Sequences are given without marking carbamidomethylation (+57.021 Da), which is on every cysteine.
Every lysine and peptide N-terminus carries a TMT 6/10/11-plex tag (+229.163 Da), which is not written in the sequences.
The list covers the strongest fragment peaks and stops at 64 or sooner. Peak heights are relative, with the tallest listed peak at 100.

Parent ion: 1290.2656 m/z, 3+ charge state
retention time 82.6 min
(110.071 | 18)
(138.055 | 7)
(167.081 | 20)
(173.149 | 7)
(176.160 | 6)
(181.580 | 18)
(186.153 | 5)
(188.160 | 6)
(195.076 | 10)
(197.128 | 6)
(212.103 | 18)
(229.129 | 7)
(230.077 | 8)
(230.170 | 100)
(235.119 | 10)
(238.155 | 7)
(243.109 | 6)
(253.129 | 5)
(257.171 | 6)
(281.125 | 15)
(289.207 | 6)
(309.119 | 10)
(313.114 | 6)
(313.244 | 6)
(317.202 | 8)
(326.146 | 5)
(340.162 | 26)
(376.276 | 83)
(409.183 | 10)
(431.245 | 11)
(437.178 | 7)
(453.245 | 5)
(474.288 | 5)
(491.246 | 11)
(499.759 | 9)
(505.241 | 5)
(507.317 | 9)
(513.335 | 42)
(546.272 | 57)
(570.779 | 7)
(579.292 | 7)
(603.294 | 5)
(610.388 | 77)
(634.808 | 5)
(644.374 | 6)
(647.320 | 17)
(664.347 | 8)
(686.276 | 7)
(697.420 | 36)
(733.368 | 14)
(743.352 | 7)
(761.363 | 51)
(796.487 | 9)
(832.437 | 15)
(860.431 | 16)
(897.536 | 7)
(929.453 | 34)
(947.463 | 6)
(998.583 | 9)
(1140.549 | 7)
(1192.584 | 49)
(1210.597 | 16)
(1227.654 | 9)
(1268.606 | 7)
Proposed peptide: SNDTNVS[+79.9663]PNQINDTNVS[+79.9663]PNQINDTTVSPHK
Match probability: 0.80
Other possibilities: SNDTNVS[+79.9663]PNQINDT[+79.9663]NVSPNQINDTTVSPHK - 0.15
Protein match: Proteasome activator complex subunit 4, putative (PF3D7_0812100, Q8IAV6)
Position in protein: 1282-1311
Protein's organism: Plasmodium falciparum
Fragment matches for the first candidate:
110.07  Imm-H
212.10  PN internal
230.08  ND internal
230.17  tag ion
235.12  PH internal
243.11  NQ internal
257.17  y2++
289.21  a1
317.20  b1
340.16  PNQ internal
376.28  y1
431.25  b2
453.25  PNQI internal
513.34  y2
546.27  b3
610.39  y3
647.32  b4
697.42  y4
733.37  a5
743.35  b5-H2O
761.36  b5
796.49  y5
832.44  a6
860.43  b6
897.54  y6
929.45  b7-H3PO4
998.58  y7
1140.55  b9-H3PO4
1227.65  y9
1268.61  b10-H3PO4

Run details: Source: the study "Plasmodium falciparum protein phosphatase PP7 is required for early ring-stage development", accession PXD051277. Organism of origin: Plasmodium falciparum 3D7. The study examines the role of the calcium-dependent phosphatase PP7 in asexual blood-stage Plasmodium falciparum using a rapamycin-inducible DiCre gene disruption line. Schizonts from vehicle (DMSO) and rapamycin-treated PP7-HA:loxP parasites (five replicates each) were pooled into one TMT10plex set for phosphoproteomics, so each run mixes both conditions. Sample details: strain: 3D7 DiCre PP7-HA:loxP; material: schizonts (saponin-lysed parasite pellet); medium: RPMI 1640 with Albumax II in human erythrocytes; extract: SMOAC phosphopeptide enrichment, basic reversed-phase fractionation; tmt channels: vehicle (DMSO) vs rapamycin-induced PP7 disruption, 5 each; fraction: fraction 4. Protein cleavage by trypsin. Spectra were recorded on Orbitrap Eclipse using HCD fragmentation.